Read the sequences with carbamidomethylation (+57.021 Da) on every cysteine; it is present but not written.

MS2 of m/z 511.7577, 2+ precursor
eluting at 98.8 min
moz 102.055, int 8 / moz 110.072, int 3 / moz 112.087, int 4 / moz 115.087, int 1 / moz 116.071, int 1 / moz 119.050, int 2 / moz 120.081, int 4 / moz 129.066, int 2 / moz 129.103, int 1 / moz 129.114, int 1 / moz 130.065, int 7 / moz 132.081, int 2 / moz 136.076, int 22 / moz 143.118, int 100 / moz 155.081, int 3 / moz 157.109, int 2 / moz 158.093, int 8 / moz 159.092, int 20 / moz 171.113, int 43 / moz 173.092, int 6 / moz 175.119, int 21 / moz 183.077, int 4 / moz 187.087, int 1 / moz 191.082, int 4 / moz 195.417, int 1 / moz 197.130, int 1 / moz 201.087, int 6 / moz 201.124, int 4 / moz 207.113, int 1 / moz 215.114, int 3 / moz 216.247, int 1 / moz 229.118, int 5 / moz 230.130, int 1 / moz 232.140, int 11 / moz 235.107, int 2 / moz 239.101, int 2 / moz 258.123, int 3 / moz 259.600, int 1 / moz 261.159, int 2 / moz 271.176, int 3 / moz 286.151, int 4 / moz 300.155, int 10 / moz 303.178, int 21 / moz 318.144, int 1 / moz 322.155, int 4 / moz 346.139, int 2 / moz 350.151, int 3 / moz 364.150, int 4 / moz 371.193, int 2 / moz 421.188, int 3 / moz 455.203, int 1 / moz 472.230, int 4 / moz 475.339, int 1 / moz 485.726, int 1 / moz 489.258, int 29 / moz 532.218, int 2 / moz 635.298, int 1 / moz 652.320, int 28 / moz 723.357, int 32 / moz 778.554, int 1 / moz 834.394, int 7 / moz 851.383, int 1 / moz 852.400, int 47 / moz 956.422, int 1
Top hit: AVEAYWAGR
ID confidence: 99%
Lower-ranked matches: none
Molecular formula: C47H67N13O13 | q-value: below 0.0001 | Source protein: 5-methyltetrahydropteroyltriglutamate--homocysteine methyltransferase (metE, Q7WKM7) | Location: 21-29 | Organism: Bordetella bronchiseptica | Precursor neutral mass: 1021.501 Da
Fragment ions: 143.12 is a2 | 852.40 is y7 | 171.11 is b2 | 723.36 is y6 | 489.26 is y4 | 652.32 is y5 | 136.08 is imm(Y) | 303.18 is y3 | 175.12 is y1 | 159.09 is imm(W) | 232.14 is y2 | 300.16 is b3 | 158.09 is y1-NH3 | 102.06 is imm(E) | 834.39 is y7-H2O | 201.09 is int. EA | 173.09 is int. EA-CO | 229.12 is int. VE | 364.15 is int. EAY | 201.12 is int. VE-CO | 286.15 is y3-NH3 | 183.08 is int. EA-H2O | 472.23 is y4-NH3 | 322.16 is int. YW-CO | 112.09 is imm(R-NH3) | 215.11 is y2-NH3 | 421.19 is int. AYW | 350.15 is int. YW | 258.12 is int. WA | 346.14 is int. EAY-H2O | 371.19 is b4 | 157.11 is y1-H2O | 235.11 is int. AY | 129.07 is int. AG | 635.30 is y5-NH3 | 207.11 is int. AY-CO | 230.13 is int. WA-CO | 129.11 is imm(R)

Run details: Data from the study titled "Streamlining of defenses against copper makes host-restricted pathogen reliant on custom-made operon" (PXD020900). Sample: Bordetella bronchiseptica. Enzyme: trypsin. Instrument of acquisition: Q Exactive.